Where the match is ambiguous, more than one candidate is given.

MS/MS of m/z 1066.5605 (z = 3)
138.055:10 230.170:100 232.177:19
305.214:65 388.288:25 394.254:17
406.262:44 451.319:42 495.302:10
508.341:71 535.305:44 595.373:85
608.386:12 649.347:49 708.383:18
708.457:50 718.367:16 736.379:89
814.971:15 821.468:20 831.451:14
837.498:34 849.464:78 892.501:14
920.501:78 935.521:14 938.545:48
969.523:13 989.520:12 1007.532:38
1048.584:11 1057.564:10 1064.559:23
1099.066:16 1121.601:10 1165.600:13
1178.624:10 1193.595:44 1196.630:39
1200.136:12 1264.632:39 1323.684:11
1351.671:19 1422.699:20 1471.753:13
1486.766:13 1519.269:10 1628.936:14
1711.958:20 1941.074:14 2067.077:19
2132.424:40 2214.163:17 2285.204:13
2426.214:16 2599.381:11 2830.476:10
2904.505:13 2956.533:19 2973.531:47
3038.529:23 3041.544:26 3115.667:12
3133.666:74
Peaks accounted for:
m/z 451.319: y1
m/z 508.341: y2
m/z 595.373: y3
m/z 708.457: y4
m/z 837.498: y5
m/z 938.545: y6
m/z 1196.630: y8
m/z 1628.936: y9
m/z 814.971: y9++
m/z 406.262: b1
m/z 535.305: b2
m/z 649.347: b3
m/z 736.379: b4
m/z 849.464: b5
m/z 920.501: b6
m/z 1007.532: b7
m/z 1064.559: b8
m/z 1193.595: b9
m/z 1264.632: b10
m/z 1351.671: b11
m/z 1422.699: b12
m/z 1178.624: y8-H2O
m/z 1941.074: y13-CH4SO
m/z 2214.163: y16-CH4SO
m/z 2285.204: y17-CH4SO
m/z 2599.381: y20-CH4SO
m/z 1323.684: y20-NH3++
m/z 718.367: b4-H2O
m/z 831.451: b5-H2O
m/z 989.520: b7-H2O
m/z 2067.077: b15-CH4SO
m/z 2426.214: b18-CH4SO
m/z 708.383: a4
m/z 821.468: a5
m/z 892.501: a6
m/z 1165.600: a9
m/z 305.214: whole tag
Possible identities:
  (+304.21)-TENSLASGEASAM(+15.99)K(+304.21)EETELSGK(+304.21) (confident)
PTMs: a TMTpro tag on the N-terminus, oxidation on M13, a TMTpro tag on K14 and a TMTpro tag on K22
Elemental formula: C115[13C]21H228N28[15N]6O50S
Error: +0.2 ppm
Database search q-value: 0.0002
Taxon: Mus musculus

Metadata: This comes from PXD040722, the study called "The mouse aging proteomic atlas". Source organism: Mus musculus. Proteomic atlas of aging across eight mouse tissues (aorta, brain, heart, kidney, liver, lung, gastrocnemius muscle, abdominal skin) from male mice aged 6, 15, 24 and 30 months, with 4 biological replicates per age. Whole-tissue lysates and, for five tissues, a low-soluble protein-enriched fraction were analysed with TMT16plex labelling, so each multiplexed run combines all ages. Sample details: strain: C57BL/6J; genotype: wild type; mixed in run: ages 6, 15, 24 and 30 months. Proteins were digested with trypsin. MS/MS acquired on Orbitrap Fusion Lumos.